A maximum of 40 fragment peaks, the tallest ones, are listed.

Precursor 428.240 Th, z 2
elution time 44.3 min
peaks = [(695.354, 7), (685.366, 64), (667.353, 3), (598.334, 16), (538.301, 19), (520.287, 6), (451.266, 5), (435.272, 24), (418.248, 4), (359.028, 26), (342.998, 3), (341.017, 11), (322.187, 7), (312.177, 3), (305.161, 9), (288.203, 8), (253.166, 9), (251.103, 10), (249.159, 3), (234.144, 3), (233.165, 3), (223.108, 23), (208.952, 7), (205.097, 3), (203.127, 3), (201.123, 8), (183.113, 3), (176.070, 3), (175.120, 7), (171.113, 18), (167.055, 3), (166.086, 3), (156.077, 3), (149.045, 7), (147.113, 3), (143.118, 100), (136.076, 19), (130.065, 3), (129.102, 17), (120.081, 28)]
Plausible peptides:
1. GLSYLFR (99%)
Chemical formula: C41H62N10O10 | Calculated monoisotopic mass: 854.4650 Da | Share of listed intensity explained: 68% | Species: Mus musculus | Measured neutral mass: 854.465 Da | Residues the ladder does not order: G1-L2
Marked peaks:
- immonium F, 120.081
- immonium Y, 136.076
- a2, 143.118
- b2, 171.113
- y1, 175.120
- int LS-H2O, 183.113
- int LS, 201.123
- int SY-CO, 223.108
- int SY, 251.103
- y2-NH3, 305.161
- y2, 322.187
- y3-NH3, 418.248
- y3, 435.272
- y4, 598.334
- y5-H2O, 667.353
- y5, 685.366

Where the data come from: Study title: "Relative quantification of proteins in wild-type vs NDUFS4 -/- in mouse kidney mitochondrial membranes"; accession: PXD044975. Source organism: Mus musculus. Sample conditions: material: kidney mitochondrial membranes; genotype: Ndufs4 knockout (-/-); health: Leigh syndrome model; time: age 4-5 weeks. The peptides result from digestion with trypsin. Setup: Q Exactive HF, HCD.